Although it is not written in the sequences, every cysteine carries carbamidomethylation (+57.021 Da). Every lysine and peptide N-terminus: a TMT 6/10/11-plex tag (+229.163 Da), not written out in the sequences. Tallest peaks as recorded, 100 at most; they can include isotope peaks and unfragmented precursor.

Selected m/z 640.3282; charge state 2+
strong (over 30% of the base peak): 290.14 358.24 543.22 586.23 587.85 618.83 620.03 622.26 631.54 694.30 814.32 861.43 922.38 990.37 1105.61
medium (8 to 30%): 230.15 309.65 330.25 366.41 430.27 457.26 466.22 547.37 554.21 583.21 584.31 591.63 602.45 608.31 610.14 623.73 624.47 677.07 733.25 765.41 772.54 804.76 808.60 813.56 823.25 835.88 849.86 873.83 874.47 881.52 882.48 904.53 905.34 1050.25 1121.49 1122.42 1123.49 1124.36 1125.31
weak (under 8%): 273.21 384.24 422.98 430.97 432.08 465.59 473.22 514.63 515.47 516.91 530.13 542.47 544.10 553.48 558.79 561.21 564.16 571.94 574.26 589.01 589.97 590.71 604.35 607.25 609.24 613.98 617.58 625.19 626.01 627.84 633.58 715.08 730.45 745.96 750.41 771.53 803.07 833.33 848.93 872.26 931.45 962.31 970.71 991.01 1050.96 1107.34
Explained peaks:
290.14	y2
547.37	y4
694.30	y5
823.25	y6
922.38	y7
358.24	b1
457.26	b2
586.23	b3
733.25	b4
861.43	b5
990.37	b6
1105.61	b7
530.13	y4-NH3
330.25	a1
631.54	parent-H2O++
Candidate sequences:
1. QVEFQEDR	99%
Calculated mass: 1278.6407 Da
Precursor error: +0.9 ppm
Cleavages seen: 7 of 7
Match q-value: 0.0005
Protein match: Dynein heavy chain 1 (PAPYR_1981, A0ABQ8UXC6)
Position in protein: 1459-1466
Taxon: Paratrimastix pyriformis

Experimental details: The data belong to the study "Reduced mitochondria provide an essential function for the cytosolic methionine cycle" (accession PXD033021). Sample species: Paratrimastix pyriformis. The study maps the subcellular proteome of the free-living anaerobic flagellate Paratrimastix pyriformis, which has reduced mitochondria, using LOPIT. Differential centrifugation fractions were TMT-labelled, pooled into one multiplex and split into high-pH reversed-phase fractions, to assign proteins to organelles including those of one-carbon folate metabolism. Sample details: material: cells; tmt channels: differential centrifugation subcellular fractions (LOPIT). Proteolysis was carried out with trypsin. The instrument was Orbitrap Fusion, and the fragmentation method was CID. Fragments were measured at unit resolution, so match them within 0.5 m/z.